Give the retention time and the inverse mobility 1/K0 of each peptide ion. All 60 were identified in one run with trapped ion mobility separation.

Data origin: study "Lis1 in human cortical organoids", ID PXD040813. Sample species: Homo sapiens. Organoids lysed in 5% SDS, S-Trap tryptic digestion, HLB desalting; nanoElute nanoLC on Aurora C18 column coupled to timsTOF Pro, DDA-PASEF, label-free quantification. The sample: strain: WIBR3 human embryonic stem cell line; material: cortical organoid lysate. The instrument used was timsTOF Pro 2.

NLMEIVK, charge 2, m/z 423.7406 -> 1/K0 0.742, RT 39.1 min
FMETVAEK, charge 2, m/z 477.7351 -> 1/K0 0.789, RT 20.8 min
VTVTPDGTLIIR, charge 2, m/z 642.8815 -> 1/K0 0.914, RT 51.9 min
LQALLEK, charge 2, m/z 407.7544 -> 1/K0 0.740, RT 25.0 min
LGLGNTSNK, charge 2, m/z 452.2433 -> 1/K0 0.775, RT 11.2 min
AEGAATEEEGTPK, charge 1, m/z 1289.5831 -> 1/K0 1.518, RT 8.0 min
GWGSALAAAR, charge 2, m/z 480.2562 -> 1/K0 0.784, RT 33.9 min
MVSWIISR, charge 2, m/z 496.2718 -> 1/K0 0.790, RT 50.8 min
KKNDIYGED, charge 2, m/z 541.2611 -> 1/K0 0.829, RT 6.4 min
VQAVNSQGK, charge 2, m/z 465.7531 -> 1/K0 0.770, RT 3.2 min
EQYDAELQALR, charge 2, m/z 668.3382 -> 1/K0 0.910, RT 44.0 min
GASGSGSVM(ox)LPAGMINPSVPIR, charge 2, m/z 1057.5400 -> 1/K0 1.145, RT 63.1 min
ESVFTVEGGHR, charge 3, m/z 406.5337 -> 1/K0 0.710, RT 20.6 min
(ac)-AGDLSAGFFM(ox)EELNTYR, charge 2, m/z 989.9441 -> 1/K0 1.204, RT 85.1 min
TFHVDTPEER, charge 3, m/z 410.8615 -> 1/K0 0.679, RT 20.7 min
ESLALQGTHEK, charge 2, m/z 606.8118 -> 1/K0 0.916, RT 11.6 min
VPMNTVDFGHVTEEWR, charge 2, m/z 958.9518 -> 1/K0 1.103, RT 56.4 min
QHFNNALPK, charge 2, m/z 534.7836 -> 1/K0 0.870, RT 12.1 min
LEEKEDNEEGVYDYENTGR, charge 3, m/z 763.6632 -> 1/K0 0.896, RT 28.7 min
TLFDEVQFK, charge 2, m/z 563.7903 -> 1/K0 0.844, RT 57.0 min
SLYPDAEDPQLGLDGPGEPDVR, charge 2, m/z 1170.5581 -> 1/K0 1.189, RT 60.4 min
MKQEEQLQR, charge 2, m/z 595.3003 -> 1/K0 0.882, RT 4.2 min
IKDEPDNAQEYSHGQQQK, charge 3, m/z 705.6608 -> 1/K0 0.920, RT 9.1 min
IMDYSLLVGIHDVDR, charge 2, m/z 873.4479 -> 1/K0 1.125, RT 63.3 min
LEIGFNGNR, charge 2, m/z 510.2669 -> 1/K0 0.798, RT 34.6 min
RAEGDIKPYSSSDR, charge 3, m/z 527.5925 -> 1/K0 0.804, RT 8.7 min
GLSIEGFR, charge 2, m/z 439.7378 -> 1/K0 0.764, RT 42.8 min
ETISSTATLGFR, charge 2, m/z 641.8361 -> 1/K0 0.897, RT 43.3 min
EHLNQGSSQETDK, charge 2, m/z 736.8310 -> 1/K0 0.911, RT 3.7 min
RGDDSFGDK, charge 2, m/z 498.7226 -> 1/K0 0.774, RT 2.5 min
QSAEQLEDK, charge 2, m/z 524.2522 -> 1/K0 0.817, RT 7.8 min
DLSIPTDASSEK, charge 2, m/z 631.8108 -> 1/K0 0.882, RT 35.9 min
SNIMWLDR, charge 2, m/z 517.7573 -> 1/K0 0.818, RT 47.5 min
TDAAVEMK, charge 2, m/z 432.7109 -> 1/K0 0.745, RT 10.1 min
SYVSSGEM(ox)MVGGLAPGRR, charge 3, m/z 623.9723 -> 1/K0 0.903, RT 44.2 min
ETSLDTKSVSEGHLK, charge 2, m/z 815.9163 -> 1/K0 1.055, RT 19.0 min
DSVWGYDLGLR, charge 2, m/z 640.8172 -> 1/K0 0.901, RT 64.9 min
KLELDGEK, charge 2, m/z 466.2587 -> 1/K0 0.790, RT 9.5 min
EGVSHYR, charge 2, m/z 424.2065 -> 1/K0 0.734, RT 1.9 min
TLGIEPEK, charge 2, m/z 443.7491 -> 1/K0 0.769, RT 21.1 min
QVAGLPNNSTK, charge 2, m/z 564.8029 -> 1/K0 0.849, RT 14.3 min
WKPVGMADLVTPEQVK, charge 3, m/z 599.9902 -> 1/K0 0.837, RT 56.2 min
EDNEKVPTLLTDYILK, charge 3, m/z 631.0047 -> 1/K0 0.784, RT 69.0 min
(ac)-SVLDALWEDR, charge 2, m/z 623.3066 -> 1/K0 0.914, RT 86.8 min
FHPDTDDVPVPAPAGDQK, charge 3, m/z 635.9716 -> 1/K0 0.786, RT 39.6 min
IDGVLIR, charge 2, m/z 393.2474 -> 1/K0 0.724, RT 33.3 min
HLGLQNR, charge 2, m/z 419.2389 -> 1/K0 0.753, RT 6.6 min
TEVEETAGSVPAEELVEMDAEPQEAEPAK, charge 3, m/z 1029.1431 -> 1/K0 1.066, RT 62.1 min
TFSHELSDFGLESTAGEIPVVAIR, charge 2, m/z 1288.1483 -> 1/K0 1.275, RT 80.3 min
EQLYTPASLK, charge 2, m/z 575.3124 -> 1/K0 0.873, RT 35.4 min
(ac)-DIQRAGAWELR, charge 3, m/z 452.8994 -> 1/K0 0.737, RT 41.4 min
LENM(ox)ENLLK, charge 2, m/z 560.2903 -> 1/K0 0.876, RT 24.6 min
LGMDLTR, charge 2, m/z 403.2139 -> 1/K0 0.733, RT 30.0 min
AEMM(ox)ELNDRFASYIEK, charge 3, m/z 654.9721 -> 1/K0 0.839, RT 52.8 min
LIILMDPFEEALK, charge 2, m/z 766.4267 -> 1/K0 0.988, RT 89.3 min
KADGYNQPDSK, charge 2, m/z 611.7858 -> 1/K0 0.837, RT 1.5 min
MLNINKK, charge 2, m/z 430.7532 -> 1/K0 0.745, RT 7.9 min
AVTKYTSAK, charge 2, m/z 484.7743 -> 1/K0 0.807, RT 3.8 min
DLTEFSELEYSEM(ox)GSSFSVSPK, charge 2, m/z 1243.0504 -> 1/K0 1.213, RT 70.5 min
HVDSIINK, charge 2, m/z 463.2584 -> 1/K0 0.778, RT 10.2 min